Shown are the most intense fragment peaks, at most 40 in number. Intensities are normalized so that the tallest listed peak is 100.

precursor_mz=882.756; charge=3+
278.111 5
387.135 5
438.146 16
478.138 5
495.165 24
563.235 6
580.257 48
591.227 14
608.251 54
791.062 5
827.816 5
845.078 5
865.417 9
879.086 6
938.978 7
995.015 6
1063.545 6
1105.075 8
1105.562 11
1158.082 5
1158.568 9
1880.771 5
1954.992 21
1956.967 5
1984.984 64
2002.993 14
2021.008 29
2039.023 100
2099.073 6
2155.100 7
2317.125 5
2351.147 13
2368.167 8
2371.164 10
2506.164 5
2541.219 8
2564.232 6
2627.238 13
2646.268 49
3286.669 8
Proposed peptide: unassigned
Neutral mass: 2645.246 Da

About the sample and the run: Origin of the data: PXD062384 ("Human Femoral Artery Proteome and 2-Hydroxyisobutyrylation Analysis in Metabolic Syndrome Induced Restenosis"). Sample from Homo sapiens. Digestion was done with trypsin. Note that the instrument was timsTOF Pro. Processing: isotope clusters collapsed and converted to charge 1; other peaks left as measured.